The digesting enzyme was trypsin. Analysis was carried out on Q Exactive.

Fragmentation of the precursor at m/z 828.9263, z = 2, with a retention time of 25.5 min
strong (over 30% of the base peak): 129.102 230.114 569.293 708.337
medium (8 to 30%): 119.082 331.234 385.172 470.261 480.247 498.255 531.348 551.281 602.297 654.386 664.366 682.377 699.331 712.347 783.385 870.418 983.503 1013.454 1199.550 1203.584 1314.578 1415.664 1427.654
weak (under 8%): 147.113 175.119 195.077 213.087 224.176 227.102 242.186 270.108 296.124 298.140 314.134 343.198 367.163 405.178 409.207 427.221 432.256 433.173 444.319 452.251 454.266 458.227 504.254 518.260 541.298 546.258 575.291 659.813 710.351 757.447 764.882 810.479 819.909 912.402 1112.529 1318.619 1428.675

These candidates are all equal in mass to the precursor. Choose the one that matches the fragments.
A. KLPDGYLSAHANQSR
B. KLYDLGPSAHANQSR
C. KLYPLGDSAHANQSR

Answer: A
Count of matched b and y ions: 16 for A, 11 for B and 10 for C.

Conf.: 99%
Peak annotations: 175.12 [y1+]; 504.25 [y4+]; 575.29 [y5+]; 712.35 [y6+]; 783.39 [y7+]; 870.42 [y8+]; 983.50 [y9+]; 1203.58 [y11+]; 602.30 [y11++]; 1318.62 [y12+]; 659.81 [y12++]; 1415.66 [y13+]; 708.34 [y13++]; 764.88 [y14++]; 242.19 [b2+]; 454.27 [b4+]; 699.33 [y13-H2O++]; 224.18 [b2-H2O+]; 270.11 [internal-PDG]; 433.17 [internal-PDGY]; 546.26 [internal-PDGYL]
Further peaks fit a co-eluting peptide: TQIDSVTSDYDREK, charge 2, m/z 828.89; its peaks: 147.11 [y1+]; 230.11 [b2+]; 343.20 [b3+]; 432.26 [y3+]; 458.23 [b4+]; 710.35 [y5+]; 912.40 [y7+]; 1013.45 [y8+]; 1112.53 [y9+]; 1199.55 [y10+]; 1314.58 [y11+]